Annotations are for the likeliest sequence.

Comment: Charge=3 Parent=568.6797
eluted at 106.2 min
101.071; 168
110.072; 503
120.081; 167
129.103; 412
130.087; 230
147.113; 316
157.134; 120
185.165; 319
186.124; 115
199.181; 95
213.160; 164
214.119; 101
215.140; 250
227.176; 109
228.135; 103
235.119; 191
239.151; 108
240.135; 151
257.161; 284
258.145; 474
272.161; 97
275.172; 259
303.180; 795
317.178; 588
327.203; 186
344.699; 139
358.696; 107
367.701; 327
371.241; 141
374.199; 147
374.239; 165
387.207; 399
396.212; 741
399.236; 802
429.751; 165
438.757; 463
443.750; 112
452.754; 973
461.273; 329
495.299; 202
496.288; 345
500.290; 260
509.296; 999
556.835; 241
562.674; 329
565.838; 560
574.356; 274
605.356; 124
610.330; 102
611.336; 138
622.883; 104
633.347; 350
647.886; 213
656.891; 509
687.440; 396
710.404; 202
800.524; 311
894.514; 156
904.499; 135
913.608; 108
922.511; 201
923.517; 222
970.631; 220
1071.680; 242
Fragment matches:
147.113 → y1
275.172 → y2
374.239 → y3
461.273 → y4
574.356 → y5
687.440 → y6
800.524 → y7
913.608 → y8
970.631 → y9
1071.680 → y10
399.236 → b3
496.288 → b4
633.347 → b5
317.178 → b5 2+
367.701 → b6 2+
396.212 → b7 2+
904.499 → b8
452.754 → b8 2+
509.296 → b9 2+
565.838 → b10 2+
129.103 → y1-H2O
130.087 → y1-NH3
257.161 → y2-H2O
258.145 → y2-NH3
240.135 → b4-NH3 2+
358.696 → b6-H2O 2+
387.207 → b7-H2O 2+
443.750 → b8-H2O 2+
500.290 → b9-H2O 2+
556.835 → b10-H2O 2+
656.891 → b12-H2O 2+
371.241 → a3
605.356 → a5
562.674 → precursor-H2O 3+
199.181 → LL-CO internal
227.176 → LL internal
228.135 → VQ internal
235.119 → PH internal
272.161 → TGL internal
101.071 → immonium Q
110.072 → immonium H
Rank 1: RIEPHTGLLLLSVQK (99%)
Mass error: +4.6 ppm
Explained intensity: 74%
Bond coverage: 12 of 14
Protein match: Desmoplakin (DSP, P15924)
Precursor neutral mass: 1703.017 Da
Stretches of unproven order: R1-E3

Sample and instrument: Organism: Homo sapiens. The sample: material: stimulated saliva; extract: LysC and trypsin digest; method: nano-LC C18 reversed phase, Q Exactive HF, top12 DDA HCD. The method of fragmentation was HCD.